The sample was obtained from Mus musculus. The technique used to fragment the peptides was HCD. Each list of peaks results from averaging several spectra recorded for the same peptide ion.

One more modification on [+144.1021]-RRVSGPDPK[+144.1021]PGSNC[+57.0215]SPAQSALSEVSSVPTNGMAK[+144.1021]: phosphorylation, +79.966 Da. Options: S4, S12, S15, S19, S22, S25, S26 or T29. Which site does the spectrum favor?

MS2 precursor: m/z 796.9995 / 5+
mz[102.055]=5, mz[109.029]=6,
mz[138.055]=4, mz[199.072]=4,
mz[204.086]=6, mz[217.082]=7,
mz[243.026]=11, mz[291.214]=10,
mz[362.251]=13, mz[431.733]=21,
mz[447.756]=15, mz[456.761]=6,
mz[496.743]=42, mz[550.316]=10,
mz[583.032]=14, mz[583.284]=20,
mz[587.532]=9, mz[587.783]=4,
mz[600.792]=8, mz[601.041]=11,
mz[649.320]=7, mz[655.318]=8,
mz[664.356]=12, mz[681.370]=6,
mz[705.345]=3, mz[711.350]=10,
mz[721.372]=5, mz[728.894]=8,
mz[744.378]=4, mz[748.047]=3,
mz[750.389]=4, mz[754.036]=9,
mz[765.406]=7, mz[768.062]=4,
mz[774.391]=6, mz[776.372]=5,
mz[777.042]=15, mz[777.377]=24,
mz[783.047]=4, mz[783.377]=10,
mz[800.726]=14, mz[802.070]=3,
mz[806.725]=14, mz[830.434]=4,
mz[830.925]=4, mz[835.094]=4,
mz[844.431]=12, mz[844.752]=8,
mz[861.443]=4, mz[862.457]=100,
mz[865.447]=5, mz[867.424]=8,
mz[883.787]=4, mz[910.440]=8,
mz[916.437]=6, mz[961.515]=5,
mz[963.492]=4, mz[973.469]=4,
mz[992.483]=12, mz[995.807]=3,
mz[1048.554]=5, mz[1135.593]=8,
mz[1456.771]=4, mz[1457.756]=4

The site turns out to be S4: [+144.1021]-RRVS[+79.9663]GPDPK[+144.1021]PGSNC[+57.0215]SPAQSALSEVSSVPTNGMAK[+144.1021]. Placement on S4 fits b7^2 at 496.743, b9^2 at 681.370 and b7 at 992.483; placement on S12 does not. The ion evidence from b7^2 at 496.743, b9^2 at 681.370 and b7 at 992.483 matches a modified S4 and not a modification on S15. A modification at S4 accounts for b7^2 at 496.743, b17^3 at 711.350 and b18^3 at 754.036, whereas one at S19 does not.

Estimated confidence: highly likely, 95%
Peak assignments: 862.457 y7 | 496.743 b7^2 | 431.733 y7^2 | 447.756 b7-H3PO4^2 | 806.725 b20^3 | 362.251 y2 | 992.483 b7 | 664.356 y5 | 844.431 b21^3 | 783.377 b19^3 13C | 291.214 y1 | 711.350 b17^3 | 550.316 y4 | 754.036 b18^3 | 655.318 b15^3 | 1135.593 y10 | 844.752 b21^3 13C | 765.406 y6 | 217.082 int SE | 681.370 b9^2 | 916.437 b23^3 | 1048.554 y9 | 961.515 y8 | 102.055 imm. E | 199.072 int SE-H2O | 783.047 b19^3 | 861.443 y16^2 | 973.469 b15-H2O^2